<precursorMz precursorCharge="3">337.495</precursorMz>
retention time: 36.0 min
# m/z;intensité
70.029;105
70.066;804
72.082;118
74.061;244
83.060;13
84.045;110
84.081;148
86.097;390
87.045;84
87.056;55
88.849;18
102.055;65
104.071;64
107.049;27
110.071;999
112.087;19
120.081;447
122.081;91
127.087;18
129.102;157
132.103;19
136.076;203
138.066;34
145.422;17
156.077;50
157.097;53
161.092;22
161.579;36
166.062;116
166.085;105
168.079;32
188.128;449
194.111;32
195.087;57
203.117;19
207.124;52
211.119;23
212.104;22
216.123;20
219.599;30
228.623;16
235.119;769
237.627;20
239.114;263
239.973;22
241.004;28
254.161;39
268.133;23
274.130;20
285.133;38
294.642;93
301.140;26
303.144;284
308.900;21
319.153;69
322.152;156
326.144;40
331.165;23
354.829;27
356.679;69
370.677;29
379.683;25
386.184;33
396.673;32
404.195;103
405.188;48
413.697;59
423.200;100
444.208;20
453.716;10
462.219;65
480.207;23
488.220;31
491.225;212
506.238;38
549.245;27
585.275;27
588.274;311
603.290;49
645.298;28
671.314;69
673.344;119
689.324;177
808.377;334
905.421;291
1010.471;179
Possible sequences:
#1 SPHTPSTHF, 99%
Modified residues: none
Elemental formula: C45H63N13O14
Theoretical neutral mass: 1009.4617 Da
Bonds covered: 8 of 8
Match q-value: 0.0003
Protein match: Transcription factor Dp-1 (TFDP1, Q14186)
Position in protein: 80-88
Neutral mass: 1009.463 Da
Residues the ladder does not order: none
Matched peaks: 110.071: immonium H, 70.066: immonium P, 235.119: int PH, 120.081: immonium F, 808.377: y(7)-H2O, 588.274: y(5), 905.421: y(8)-H2O, 303.144: y(2), 239.114: int HT, 74.061: immonium T, 491.225: y(4), 1010.471: precursor, 689.324: y(6), 322.152: b(3), 166.085: y(1), 404.195: y(3), 423.200: b(4), 294.642: y(5)²⁺, 671.314: y(6)-H2O, 462.219: y(8)²⁺, 413.697: y(7)²⁺, 157.097: a(2), 207.124: int PH-CO, 405.188: b(4)-H2O, 326.144: int STH, 285.133: y(2)-H2O, 161.579: b(3)²⁺, 386.184: y(3)-H2O, 211.119: int HT-CO, 212.104: b(4)²⁺

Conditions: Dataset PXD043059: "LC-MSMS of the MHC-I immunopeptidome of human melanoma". Sample source (organism): Homo sapiens. Recorded for this sample: extract: MHC class I immunoprecipitated peptides. Undigested sample; no protease applied. Mass spectrometer used: orbitrap.